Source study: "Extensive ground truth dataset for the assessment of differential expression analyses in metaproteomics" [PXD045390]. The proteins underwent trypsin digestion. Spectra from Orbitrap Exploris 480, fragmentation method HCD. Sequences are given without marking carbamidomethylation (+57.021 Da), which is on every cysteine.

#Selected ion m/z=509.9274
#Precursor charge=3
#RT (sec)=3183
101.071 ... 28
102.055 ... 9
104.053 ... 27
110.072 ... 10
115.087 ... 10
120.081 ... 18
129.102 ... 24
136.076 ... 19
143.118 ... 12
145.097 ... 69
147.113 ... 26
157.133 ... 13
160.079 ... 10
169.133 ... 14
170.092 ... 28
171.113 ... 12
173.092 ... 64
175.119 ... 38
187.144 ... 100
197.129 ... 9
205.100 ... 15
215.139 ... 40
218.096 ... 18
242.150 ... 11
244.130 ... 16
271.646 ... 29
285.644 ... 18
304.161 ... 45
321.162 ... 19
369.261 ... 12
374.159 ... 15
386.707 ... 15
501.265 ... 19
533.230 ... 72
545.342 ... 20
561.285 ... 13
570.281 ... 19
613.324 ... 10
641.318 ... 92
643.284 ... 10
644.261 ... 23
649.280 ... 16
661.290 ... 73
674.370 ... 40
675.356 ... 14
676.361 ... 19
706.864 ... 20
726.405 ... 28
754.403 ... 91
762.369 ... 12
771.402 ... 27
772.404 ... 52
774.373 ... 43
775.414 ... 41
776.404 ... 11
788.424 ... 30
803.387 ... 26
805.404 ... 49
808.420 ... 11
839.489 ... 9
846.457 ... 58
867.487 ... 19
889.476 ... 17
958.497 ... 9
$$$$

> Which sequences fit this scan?
RGCPVAIIQGGDER, 0.99

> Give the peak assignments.
101.071: imm Q
102.055: imm E
175.119: y1
285.644: b5^2
304.161: y2
321.162: b6^2
374.159: b3
533.230: y5
570.281: b5
613.324: a6
641.318: b6
643.284: y6-18
644.261: y6-17
661.290: y6
726.405: a7
754.403: b7
774.373: y7
839.489: a8
867.487: b8
958.497: y9
Likely co-fragmented peptide: TAATLEDAVK [z=2] - y1 147.113, b2 173.092, b3 244.130, y5 561.285, y6 674.370, y7 775.414, y8 846.457